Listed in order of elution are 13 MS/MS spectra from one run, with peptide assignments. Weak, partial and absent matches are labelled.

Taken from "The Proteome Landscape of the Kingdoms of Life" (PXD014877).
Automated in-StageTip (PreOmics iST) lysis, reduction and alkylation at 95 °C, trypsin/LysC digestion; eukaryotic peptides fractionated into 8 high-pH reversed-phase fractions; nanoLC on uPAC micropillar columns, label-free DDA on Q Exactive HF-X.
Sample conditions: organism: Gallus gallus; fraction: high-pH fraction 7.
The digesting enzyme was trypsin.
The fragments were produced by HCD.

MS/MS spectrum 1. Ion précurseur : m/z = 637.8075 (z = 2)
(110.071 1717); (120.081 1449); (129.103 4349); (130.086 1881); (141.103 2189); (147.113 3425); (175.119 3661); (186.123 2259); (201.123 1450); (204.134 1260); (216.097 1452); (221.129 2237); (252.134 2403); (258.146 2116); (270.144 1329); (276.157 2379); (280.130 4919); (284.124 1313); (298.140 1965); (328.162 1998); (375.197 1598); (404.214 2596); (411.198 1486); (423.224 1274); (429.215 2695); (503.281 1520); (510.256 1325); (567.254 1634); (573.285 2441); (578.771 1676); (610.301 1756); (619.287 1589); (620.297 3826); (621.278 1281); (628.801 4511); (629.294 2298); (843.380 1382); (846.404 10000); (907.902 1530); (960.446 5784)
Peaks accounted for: 147.11 -> y1 +K, 276.16 -> y2 +E, 404.21 -> y4 +AG, 503.28 -> y5 +V, 846.40 -> y8 +PDM, 960.45 -> y9 +N, 573.29 -> y10(2+) +K[+57.0215], 429.22 -> b3 +EK[+57.0215]N, 129.10 -> y1-H2O, 130.09 -> y1-NH3, 258.15 -> y2-H2O, 298.14 -> b2-NH3, 411.20 -> b3-H2O, 628.80 -> parent-H2O(2+), 629.29 -> parent-NH3(2+)
Assignment: EK[+57.0215]NPDMVAGEK (prob. 75%)

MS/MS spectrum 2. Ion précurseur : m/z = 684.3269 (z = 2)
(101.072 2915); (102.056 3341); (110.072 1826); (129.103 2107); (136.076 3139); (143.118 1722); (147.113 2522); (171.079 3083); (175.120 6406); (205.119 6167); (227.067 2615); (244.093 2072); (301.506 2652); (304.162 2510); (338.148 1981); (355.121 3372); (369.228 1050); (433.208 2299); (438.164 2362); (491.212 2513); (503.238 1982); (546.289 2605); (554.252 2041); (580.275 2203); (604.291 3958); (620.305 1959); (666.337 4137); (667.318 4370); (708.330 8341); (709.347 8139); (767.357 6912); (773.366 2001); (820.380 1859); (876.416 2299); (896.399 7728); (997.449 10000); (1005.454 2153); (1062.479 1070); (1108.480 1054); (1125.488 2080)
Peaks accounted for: 205.12 -> y2 +SV, 338.15 -> b3 +E[+14.0157]GH, 580.28 -> b5 +LE, 708.33 -> b6 +Q, 876.42 -> b8 +PA, 1005.45 -> b9 +E, 503.24 -> b9(2+), 1062.48 -> b10 +G, 604.29 -> y12-NH3(2+), 101.07 -> immonium Q, 102.06 -> immonium E, 110.07 -> immonium H
Assignment: E[+14.0157]GHLEQPAEGTSV (prob. 80%)

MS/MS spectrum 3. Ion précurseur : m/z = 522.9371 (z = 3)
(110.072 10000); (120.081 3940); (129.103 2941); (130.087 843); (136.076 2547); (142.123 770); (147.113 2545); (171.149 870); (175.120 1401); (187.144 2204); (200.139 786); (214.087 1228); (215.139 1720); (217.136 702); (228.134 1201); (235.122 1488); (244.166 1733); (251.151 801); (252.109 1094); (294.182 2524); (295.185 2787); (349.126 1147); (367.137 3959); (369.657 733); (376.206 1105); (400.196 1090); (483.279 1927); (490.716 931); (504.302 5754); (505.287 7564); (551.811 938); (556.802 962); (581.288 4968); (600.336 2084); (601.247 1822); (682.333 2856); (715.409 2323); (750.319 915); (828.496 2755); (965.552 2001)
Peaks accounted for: 175.12 -> y1 +R, 715.41 -> y6, 828.50 -> y7 +L, 965.55 -> y8 +H, 483.28 -> y8(2+), 551.81 -> y9(2+) +H, 600.34 -> y10(2+) +P, 252.11 -> b2 +HN, 367.14 -> b3 +D, 601.25 -> b5 +PH, 369.66 -> b6(2+) +H, 490.72 -> b8(2+) +LE, 349.13 -> b3-H2O, 110.07 -> immonium H
Assignment: HNDPHHLEQLLGR via the M+1 peak (prob. 99%)

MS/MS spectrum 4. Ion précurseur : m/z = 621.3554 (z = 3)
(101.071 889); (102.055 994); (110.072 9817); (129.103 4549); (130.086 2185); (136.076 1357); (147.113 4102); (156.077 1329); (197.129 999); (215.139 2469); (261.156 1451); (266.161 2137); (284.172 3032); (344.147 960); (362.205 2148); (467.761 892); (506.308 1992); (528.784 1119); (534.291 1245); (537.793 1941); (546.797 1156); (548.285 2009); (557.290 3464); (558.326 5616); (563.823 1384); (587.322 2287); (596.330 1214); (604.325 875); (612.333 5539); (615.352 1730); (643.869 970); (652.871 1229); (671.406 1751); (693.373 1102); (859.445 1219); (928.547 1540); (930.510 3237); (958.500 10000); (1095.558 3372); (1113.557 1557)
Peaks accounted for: 147.11 -> y1 +K, 261.16 -> y2 +N, 362.21 -> y3 +T, 558.33 -> y5 +PV, 671.41 -> y6 +L, 928.55 -> y9 +GTV, 693.37 -> b5, 467.76 -> b7(2+) +IQ, 546.80 -> b9(2+) +GT, 596.33 -> b10(2+) +V, 652.87 -> b11(2+) +L, 129.10 -> y1-H2O, 130.09 -> y1-NH3, 537.79 -> b9-H2O(2+), 587.32 -> b10-H2O(2+), 643.87 -> b11-H2O(2+), 102.06 -> a1, 215.14 -> a2, 615.35 -> parent-H2O(3+), 197.13 -> int(PV), 101.07 -> immonium Q, 110.07 -> immonium H
Assignment: ELQK[+57.0215]HIQGTVLPVTNK (prob. 45%); alternatively ELQKH[+57.0215]IQGTVLPVTNK (prob. 20%)
The peaks do not settle the modification site.

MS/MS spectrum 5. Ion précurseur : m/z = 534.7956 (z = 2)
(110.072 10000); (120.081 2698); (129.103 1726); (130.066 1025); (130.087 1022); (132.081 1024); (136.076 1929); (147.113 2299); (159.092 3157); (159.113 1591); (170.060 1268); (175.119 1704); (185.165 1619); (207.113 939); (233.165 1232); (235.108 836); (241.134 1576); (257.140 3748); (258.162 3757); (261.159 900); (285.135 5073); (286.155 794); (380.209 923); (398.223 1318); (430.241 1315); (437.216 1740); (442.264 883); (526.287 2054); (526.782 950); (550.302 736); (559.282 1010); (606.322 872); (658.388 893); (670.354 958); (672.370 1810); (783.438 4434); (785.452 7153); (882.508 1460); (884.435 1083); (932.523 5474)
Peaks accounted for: 147.11 -> y1 +K, 670.35 -> y5, 783.44 -> y6 +I, 882.51 -> y7 +V, 286.16 -> b2 +WV, 129.10 -> y1-H2O, 130.09 -> y1-NH3, 258.16 -> a2, 526.29 -> parent-NH3(2+), 437.22 -> int(IEH[+57.0215]), 550.30 -> int(IEH[+57.0215]I), 110.07 -> immonium H, 159.09 -> immonium W
Assignment: WVIEH[+57.0215]ISK (prob. 70%)

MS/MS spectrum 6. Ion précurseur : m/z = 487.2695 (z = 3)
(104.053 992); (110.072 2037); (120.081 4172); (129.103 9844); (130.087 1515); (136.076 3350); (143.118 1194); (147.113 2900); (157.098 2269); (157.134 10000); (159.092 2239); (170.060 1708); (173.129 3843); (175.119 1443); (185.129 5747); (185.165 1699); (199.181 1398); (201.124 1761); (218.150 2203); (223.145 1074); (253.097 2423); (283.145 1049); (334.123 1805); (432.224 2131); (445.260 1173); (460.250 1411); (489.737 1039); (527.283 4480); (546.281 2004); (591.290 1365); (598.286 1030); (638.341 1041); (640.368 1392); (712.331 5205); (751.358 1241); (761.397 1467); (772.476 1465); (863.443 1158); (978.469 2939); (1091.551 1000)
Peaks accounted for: 147.11 -> y1 +K, 218.15 -> y2 +A, 460.25 -> y4 +NQ, 591.29 -> y5 +M, 863.44 -> y7 +SK[+57.0215], 432.22 -> y7(2+), 978.47 -> y8 +D, 489.74 -> y8(2+), 1091.55 -> y9 +I, 546.28 -> y9(2+), 638.34 -> y11(2+) +AL, 185.13 -> b2 +AL, 129.10 -> y1-H2O, 130.09 -> y1-NH3, 201.12 -> y2-NH3, 157.13 -> a2, 104.05 -> immonium M
Assignment: ALALIDSK[+57.0215]MNQAK (prob. 75%)

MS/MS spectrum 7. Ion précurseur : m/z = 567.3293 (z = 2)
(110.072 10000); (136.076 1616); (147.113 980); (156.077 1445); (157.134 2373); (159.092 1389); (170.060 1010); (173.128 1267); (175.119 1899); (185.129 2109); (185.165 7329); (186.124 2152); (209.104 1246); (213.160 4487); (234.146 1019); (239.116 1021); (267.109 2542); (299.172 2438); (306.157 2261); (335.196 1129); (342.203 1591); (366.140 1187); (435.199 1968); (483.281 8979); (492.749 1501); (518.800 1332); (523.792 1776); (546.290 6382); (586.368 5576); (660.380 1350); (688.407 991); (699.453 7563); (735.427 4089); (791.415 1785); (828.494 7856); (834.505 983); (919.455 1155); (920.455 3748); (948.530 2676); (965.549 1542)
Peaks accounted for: 175.12 -> y1 +R, 586.37 -> y6, 699.45 -> y7 +L, 828.49 -> y8 +E, 965.55 -> y9 +H, 483.28 -> y9(2+), 518.80 -> y10(2+) +A, 306.16 -> b3 +PAH, 435.20 -> b4 +E, 948.53 -> y9-NH3, 185.17 -> int(VI-CO), 209.10 -> int(AH), 213.16 -> int(VI), 239.12 -> int(HE-CO), 267.11 -> int(HE), 299.17 -> int(GAAV), 110.07 -> immonium H
Assignment: PAHELGAAVIR (prob. 90%)

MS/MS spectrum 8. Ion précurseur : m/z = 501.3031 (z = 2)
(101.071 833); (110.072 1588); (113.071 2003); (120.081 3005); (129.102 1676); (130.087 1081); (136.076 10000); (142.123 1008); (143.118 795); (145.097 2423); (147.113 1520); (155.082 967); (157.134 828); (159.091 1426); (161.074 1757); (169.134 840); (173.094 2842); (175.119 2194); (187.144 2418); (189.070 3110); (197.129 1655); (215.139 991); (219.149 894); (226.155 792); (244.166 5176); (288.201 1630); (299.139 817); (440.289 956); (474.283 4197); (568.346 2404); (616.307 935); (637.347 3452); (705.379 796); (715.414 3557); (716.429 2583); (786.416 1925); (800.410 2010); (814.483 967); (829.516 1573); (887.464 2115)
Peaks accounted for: 147.11 -> y1 +K, 716.43 -> y7, 829.52 -> y8 +L, 173.09 -> b2 +TA, 129.10 -> y1-H2O, 130.09 -> y1-NH3, 155.08 -> b2-H2O, 145.10 -> a2
Assignment: TALGLNALTK (prob. 75%)

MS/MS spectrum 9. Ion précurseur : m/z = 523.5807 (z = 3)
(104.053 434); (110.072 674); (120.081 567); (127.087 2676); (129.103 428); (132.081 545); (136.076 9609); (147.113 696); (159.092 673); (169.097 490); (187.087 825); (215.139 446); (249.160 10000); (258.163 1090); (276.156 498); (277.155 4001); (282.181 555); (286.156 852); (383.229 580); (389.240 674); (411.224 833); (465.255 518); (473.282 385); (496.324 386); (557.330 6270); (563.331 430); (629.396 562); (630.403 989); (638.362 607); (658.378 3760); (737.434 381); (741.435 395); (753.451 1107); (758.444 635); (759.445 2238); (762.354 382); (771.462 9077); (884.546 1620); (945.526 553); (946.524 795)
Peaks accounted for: no ion series assigned
Assignment: unassigned

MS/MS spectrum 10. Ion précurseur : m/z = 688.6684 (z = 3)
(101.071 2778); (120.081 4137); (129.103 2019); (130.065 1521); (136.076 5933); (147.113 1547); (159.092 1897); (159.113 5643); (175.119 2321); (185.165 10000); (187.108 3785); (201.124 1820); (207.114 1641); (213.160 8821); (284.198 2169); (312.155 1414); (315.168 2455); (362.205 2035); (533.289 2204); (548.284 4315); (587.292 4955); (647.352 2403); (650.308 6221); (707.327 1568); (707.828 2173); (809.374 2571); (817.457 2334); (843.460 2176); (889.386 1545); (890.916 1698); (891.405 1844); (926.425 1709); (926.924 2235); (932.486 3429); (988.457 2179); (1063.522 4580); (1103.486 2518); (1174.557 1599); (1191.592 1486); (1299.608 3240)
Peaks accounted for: 175.12 -> y1 +R, 889.39 -> y7, 988.46 -> y8 +V, 1103.49 -> y9 +D, 1299.61 -> y11 +PV, 650.31 -> y11(2+), 707.33 -> y12(2+) +N, 809.37 -> y14(2+) +GF, 926.43 -> y16(2+) +AY, 213.16 -> b2 +VL, 284.20 -> b3 +A, 185.17 -> a2, 312.16 -> int(PVD), 120.08 -> immonium F, 136.08 -> immonium Y, 707.83 -> y12(2+) M+1, 926.92 -> y16(2+) M+1
Assignment: VLAYGFNPVDVENGH[+57.0215]YGR (prob. 55%); alternatively VLAYGFNPVDVE[+57.0215]NGHYGR (prob. 15%)
The peaks do not settle the modification site.

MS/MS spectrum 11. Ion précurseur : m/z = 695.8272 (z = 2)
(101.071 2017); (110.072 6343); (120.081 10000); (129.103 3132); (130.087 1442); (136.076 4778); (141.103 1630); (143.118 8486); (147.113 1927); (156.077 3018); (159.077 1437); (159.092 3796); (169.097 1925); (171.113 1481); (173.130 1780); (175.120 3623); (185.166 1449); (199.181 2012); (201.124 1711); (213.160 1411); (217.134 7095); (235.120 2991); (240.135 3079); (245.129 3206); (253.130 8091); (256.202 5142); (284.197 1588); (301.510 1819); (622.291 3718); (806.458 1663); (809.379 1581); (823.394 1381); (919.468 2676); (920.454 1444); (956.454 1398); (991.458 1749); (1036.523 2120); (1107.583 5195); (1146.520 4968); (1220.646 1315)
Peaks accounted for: 156.08 -> y1 +H, 253.13 -> y2 +P, 1146.52 -> y11, 622.29 -> y12(2+) +P, 245.13 -> b2 +FP, 235.12 -> y2-H2O, 217.13 -> a2, 141.10 -> int(PA-CO), 159.08 -> int(AS), 169.10 -> int(PA), 240.14 -> int(PAA), 110.07 -> immonium H, 120.08 -> immonium F, 136.08 -> immonium Y
Assignment: FPPAASYADFAPH (prob. 50%)

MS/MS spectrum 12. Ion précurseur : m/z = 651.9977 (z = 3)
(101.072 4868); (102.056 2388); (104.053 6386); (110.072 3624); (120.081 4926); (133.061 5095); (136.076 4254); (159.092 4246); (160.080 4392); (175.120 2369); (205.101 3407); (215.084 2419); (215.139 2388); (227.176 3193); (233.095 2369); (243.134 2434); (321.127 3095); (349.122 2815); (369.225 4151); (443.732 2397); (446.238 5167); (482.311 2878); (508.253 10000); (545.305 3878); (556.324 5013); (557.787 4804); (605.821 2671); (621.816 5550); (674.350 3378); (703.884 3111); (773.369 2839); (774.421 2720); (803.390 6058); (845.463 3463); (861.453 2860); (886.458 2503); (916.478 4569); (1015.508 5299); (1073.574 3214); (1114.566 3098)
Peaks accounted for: 175.12 -> y1 +R, 556.32 -> y5, 774.42 -> y7 +FA, 845.46 -> y8 +A, 1073.57 -> y10 +DI, 605.82 -> y11(2+) +H, 703.88 -> y13(2+) +PV, 861.45 -> y16(2+) +VTD, 233.10 -> b2 +MT, 215.08 -> b2-H2O, 205.10 -> a2, 104.05 -> immonium M, 110.07 -> immonium H, 120.08 -> immonium F
Assignment: MTVTDPVHDIAFAPNLGR (prob. 90%)

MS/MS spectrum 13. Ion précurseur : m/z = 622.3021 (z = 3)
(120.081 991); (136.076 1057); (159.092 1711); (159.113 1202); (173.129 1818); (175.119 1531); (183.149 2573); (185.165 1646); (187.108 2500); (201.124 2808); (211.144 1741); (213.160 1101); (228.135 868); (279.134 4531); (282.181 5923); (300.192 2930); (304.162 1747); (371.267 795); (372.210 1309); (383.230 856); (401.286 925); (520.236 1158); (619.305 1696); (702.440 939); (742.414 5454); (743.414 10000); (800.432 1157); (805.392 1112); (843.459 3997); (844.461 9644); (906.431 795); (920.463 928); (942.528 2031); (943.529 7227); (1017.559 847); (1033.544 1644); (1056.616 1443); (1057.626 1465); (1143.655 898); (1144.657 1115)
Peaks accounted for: 175.12 -> y1 +R, 304.16 -> y2 +E, 520.24 -> y4 +TD, 619.31 -> y5 +V, 805.39 -> y6 +W, 906.43 -> y7 +T, 136.08 -> immonium Y, 159.09 -> immonium W
Assignment: SGDHYLSVVTWVTDER via the M+1 peak (prob. 90%)